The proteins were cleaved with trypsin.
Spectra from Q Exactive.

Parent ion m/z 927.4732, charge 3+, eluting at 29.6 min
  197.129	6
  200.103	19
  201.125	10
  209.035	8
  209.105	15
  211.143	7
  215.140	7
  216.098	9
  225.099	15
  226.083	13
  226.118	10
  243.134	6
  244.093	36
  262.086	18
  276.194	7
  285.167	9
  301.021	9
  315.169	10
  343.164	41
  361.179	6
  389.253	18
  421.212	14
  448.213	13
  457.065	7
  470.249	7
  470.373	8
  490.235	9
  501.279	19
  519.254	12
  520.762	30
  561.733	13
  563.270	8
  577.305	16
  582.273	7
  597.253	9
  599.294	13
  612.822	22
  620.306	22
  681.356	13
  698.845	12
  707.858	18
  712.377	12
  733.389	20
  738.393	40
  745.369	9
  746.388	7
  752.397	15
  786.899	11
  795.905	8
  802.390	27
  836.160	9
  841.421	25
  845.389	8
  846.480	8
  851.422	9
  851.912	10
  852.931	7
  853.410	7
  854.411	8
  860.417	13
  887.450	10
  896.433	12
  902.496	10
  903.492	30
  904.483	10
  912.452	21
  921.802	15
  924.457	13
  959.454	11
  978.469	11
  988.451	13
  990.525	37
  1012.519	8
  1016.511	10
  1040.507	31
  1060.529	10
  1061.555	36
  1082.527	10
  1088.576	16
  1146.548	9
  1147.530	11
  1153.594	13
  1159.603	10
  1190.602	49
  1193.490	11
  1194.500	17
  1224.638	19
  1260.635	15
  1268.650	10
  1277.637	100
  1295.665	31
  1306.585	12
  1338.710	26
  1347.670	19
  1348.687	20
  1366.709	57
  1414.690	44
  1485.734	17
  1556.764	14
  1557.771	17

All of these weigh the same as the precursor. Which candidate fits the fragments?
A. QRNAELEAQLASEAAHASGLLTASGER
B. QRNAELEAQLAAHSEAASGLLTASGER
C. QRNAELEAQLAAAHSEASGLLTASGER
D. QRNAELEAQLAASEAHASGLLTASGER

C, that is, QRNAELEAQLAAAHSEASGLLTASGER. b and y ions matched to peaks: 24 for A, 27 for B, 33 for C and 26 for D.

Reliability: very high
Fragment assignments:
| m/z | ion |
|---|---|
| 197.129 | int. LT-H2O |
| 200.103 | int. AQ |
| 209.105 | int. AH |
| 215.140 | int. LT |
| 216.098 | y4-NH3++ |
| 225.099 | int. HS |
| 243.134 | int. EL |
| 285.167 | b2 |
| 361.179 | y3 |
| 421.212 | b7++ |
| 448.213 | y4 |
| 470.249 | b4 |
| 519.254 | y5 |
| 520.762 | b9++ |
| 577.305 | b10++ |
| 582.273 | b5-NH3 |
| 599.294 | b5 |
| 612.822 | b11++ |
| 620.306 | y6 |
| 698.845 | y14-H2O++ |
| 707.858 | y14++ |
| 712.377 | b6 |
| 733.389 | y7 |
| 752.397 | b14++ |
| 786.899 | b15-H2O++ |
| 795.905 | b15++ |
| 841.421 | b7 |
| 846.480 | y8 |
| 851.422 | b16-H2O++ |
| 851.912 | b16-NH3++ |
| 860.417 | b16++ |
| 903.492 | y9 |
| 912.452 | b8 |
| 921.802 | prec-NH3+++ |
| 959.454 | b19-NH3++ |
| 990.525 | y10 |
| 1012.519 | a9 |
| 1040.507 | b9 |
| 1061.555 | y11 |
| 1153.594 | b10 |
| 1190.602 | y12 |
| 1224.638 | b11 |
| 1277.637 | y13 |
| 1295.665 | b12 |
| 1338.710 | a13 |
| 1348.687 | b13-H2O |
| 1366.709 | b13 |
| 1414.690 | y14 |
| 1485.734 | y15 |
| 1556.764 | y16 |
| 1557.771 | y16 isotope |